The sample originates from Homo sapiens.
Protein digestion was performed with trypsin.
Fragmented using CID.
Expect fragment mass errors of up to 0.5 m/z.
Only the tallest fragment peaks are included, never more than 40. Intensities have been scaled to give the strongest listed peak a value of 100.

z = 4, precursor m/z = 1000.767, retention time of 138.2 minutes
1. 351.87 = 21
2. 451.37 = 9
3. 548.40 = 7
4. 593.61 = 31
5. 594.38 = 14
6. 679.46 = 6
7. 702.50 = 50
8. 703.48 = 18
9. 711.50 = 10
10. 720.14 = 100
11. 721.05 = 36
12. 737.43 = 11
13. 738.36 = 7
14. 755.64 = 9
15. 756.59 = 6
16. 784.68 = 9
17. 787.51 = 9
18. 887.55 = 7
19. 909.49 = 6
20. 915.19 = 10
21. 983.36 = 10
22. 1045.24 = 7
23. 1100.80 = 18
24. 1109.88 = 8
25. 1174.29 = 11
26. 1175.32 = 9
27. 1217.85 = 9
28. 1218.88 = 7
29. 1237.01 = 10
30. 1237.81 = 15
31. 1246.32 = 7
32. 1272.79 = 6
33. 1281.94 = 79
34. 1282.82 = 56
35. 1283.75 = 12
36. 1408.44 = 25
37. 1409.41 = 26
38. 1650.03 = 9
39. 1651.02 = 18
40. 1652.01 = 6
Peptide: [+42.0106]-AAGVEAAAEVAATEIK[+304.2071]MEEESGAPGVPSGNGAPGPK[+304.2071]
Match confidence: 90%
Mods: acetylation on the N-terminus, a TMTpro tag on K16 and a TMTpro tag on K36 | Theoretical neutral mass: 3999.0392 Da | Source protein: Heterogeneous nuclear ribonucleoprotein M (HNRNPM, P52272) | Position in protein: 2-37 | Observed mass: 3999.039 Da | Stretches of unproven order: A1-A12, T13-K16, M17-E18, P24-V26, P27-A32, P33-G34
Assignments: 451.37 [y1+], 548.40 [y2+], 702.50 [y4+], 351.87 [y4++], 593.61 [y10++], 720.14 [y13++], 983.36 [y24+++], 915.19 [b16++], 1045.24 [b18++], 1109.88 [b19++], 1174.29 [b20++], 1217.85 [b21++], 1246.32 [b22++], 1281.94 [b23++], 1408.44 [b26++], 1650.03 [b32++], 1237.01 [b22-H2O++], 755.64 [y14++ or y5-H2O+], 1100.80 [b19-H2O++ or y28-H2O+++], 703.48 [y4+ M+1]